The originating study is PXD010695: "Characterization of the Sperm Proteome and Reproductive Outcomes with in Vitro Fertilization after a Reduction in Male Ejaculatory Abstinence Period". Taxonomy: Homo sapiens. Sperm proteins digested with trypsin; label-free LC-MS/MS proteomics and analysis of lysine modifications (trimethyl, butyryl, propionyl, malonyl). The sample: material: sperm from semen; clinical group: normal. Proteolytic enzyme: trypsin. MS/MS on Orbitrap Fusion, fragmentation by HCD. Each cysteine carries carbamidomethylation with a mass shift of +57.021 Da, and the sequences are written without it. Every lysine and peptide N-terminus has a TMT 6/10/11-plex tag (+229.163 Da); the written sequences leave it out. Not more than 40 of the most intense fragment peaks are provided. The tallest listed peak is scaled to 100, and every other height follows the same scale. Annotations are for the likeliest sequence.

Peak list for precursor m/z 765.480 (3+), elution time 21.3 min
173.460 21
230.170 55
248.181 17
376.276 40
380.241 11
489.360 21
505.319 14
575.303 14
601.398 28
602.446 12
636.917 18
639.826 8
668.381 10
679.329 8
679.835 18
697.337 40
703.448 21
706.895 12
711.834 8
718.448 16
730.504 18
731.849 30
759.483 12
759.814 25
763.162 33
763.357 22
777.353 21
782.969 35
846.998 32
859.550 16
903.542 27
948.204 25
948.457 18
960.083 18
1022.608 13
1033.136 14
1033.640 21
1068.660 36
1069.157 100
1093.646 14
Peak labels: 376.276 = y1 +K, 489.360 = y2 +L, 602.446 = y3 +L, 730.504 = y4 +Q, 859.550 = y5 +E, 1022.608 = y6 +Y, 1093.646 = y7 +A, 601.398 = b4^2, 636.917 = b5^2 +A, 718.448 = b6^2 +Y, 782.969 = b7^2 +E, 846.998 = b8^2 +Q, 903.542 = b9^2 +L, 960.083 = b10^2 +L, 759.483 = precursor-H2O^3, 230.170 = intact tag, 759.814 = precursor-H2O^3 M+1
Possible identities:
  KKQEAYEQLLK - firm, 99%
Mods: only the fixed ones
Matched intensity: 43%
Bonds covered: 7 of 10
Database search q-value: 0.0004
Source protein: Meiosis-specific nuclear structural protein 1 (MNS1, Q8NEH6)
Neutral mass: 2293.418 Da